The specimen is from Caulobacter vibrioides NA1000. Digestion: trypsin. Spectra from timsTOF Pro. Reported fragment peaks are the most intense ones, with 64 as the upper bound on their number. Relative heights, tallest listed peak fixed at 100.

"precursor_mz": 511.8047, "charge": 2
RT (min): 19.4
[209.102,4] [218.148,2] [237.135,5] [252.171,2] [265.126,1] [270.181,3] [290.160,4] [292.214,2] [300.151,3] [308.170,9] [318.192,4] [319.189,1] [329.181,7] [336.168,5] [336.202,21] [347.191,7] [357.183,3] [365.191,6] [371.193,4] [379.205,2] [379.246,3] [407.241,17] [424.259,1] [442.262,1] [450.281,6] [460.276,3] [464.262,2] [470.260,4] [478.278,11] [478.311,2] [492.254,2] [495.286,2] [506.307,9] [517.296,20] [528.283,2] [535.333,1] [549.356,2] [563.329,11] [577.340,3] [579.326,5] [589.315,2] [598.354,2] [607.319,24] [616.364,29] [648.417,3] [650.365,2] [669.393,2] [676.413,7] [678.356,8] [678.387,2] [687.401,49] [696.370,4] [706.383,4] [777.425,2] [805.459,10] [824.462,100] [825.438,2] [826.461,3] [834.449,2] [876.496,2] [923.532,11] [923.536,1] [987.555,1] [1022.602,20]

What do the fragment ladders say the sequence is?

The precursor is at m/z 511.8047, its charge is 2+, and its neutral mass is 1021.595 Da.

y series from the C-terminal end, starting value H2O + H+ (19.018):
y2 218.148: +199.130 = a gap that may be A + K (this step gives no order)
y3 347.191: +129.043 = E
y4 460.276: +113.085 = L/I
y5 517.296: +57.020 = G
y6 616.364: +99.068 = V
y7 687.401: +71.037 = A
y8 824.462: +137.061 = H
y9 923.532: +99.070 = V
The last y ion falls 99.07 short of MH+, which corresponds to V

Start at 1.007 (a proton) and follow the b series from the N-terminus:
b ion 336.202: +335.195 = a gap (residues unknown)
b ion 407.241: +71.039 = A
b ion 506.307: +99.066 = V
b ion 563.329: +57.022 = G
b ion 676.413: +113.084 = L/I
b ion 805.459: +129.046 = E
b ion 876.496: +71.037 = A
End of the b ladder to MH+ - H2O: 128.10 = K

The match is VVHAVGIEAK (calculated mass 1021.592 Da). The steps do not tell L from I, so the letters chosen there are not shown by the ladders.

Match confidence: 99%
Explained peaks: 209.102: int HA; 218.148: y2; 237.135: int VH; 270.181: int VGI; 308.170: int VHA; 318.192: b3-H2O; 329.181: y3-H2O; 336.202: b3; 347.191: y3; 365.191: int HAVG; 371.193: int GIEA; 379.246: a4; 407.241: b4; 442.262: y4-H2O; 460.276: y4; 478.311: a5; 506.307: b5; 517.296: y5; 535.333: a6; 563.329: b6; 598.354: y6-H2O; 616.364: y6; 648.417: a7; 669.393: y7-H2O; 676.413: b7; 687.401: y7; 805.459: b8; 824.462: y8; 876.496: b9; 923.532: y9; 1022.602: precursor